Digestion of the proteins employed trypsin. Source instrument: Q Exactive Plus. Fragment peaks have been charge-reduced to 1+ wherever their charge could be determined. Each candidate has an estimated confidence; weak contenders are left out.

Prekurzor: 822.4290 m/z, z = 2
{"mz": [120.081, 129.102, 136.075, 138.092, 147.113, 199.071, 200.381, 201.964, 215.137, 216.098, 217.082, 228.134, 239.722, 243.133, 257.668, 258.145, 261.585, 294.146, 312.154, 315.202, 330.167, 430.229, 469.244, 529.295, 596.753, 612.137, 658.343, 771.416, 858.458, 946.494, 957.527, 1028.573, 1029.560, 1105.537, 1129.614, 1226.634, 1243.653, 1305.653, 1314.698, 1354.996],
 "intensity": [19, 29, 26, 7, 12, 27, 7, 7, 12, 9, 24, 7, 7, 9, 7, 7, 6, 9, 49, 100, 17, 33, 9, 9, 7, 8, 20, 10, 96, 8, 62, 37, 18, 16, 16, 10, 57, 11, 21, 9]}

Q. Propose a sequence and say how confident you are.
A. ESLANTAVSIEVDPAK, 0.99

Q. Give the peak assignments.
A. 147.11 [y(1)] | 315.20 [y(3)] | 430.23 [y(4)] | 529.30 [y(5)] | 658.34 [y(6)] | 858.46 [y(8)] | 957.53 [y(9)] | 1028.57 [y(10)] | 1129.61 [y(11)] | 1243.65 [y(12)] | 1314.70 [y(13)] | 217.08 [b(2)] | 330.17 [b(3)] | 129.10 [y(1)-H2O] | 1226.63 [y(12)-NH3] | 199.07 [b(2)-H2O] | 312.15 [b(3)-H2O] | 216.10 [int. NT] | 243.13 [int. IE] | 258.15 [int. AVS]